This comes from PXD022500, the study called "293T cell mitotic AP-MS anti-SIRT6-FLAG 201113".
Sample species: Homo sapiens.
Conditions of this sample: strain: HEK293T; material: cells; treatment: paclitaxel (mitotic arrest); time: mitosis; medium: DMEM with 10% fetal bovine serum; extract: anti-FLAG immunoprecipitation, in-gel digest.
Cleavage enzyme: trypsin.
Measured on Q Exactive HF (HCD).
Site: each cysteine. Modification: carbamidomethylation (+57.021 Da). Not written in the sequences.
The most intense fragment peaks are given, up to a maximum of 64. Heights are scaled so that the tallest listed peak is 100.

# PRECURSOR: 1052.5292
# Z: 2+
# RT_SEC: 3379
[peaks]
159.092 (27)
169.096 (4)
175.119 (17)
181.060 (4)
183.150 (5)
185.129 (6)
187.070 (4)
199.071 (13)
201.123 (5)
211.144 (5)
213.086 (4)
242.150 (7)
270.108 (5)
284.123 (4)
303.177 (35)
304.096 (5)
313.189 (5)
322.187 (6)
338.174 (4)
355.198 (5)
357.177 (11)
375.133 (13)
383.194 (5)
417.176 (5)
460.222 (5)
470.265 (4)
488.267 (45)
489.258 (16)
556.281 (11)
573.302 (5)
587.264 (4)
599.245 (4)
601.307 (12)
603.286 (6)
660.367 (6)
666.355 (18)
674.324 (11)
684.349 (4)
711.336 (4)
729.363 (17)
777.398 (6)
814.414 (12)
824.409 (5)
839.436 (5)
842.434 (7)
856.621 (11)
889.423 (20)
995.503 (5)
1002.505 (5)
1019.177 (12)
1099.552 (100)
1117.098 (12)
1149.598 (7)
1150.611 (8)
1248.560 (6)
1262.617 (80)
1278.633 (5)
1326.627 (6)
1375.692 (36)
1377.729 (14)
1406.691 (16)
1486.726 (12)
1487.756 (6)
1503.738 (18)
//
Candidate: IGMDALQIYPISQANAN(deam)QR
Probability correct: 60%
Could also be: IGMDALQIYPISQAN(deam)ANQR (40%)
From protein: Pre-mRNA-splicing factor ATP-dependent RNA helicase PRP16 (DHX38, Q92620)
Organism: Homo sapiens
Matched peaks for the leading candidate:
175.119: y1
303.177: y2
603.286: y5
674.324: y6
889.423: y8
1002.505: y9
1099.552: y10
1262.617: y11
1375.692: y12
1503.738: y13
417.176: b4
601.307: b6
729.363: b7
842.434: b8
1486.726: y13-NH3
711.336: b7-H2O
183.150: internal PI-CO
185.129: internal AL
187.070: internal DA
201.123: internal IS
211.144: internal PI
242.150: internal LQ
304.096: internal GMD
313.189: internal ALQ
375.133: internal GMDA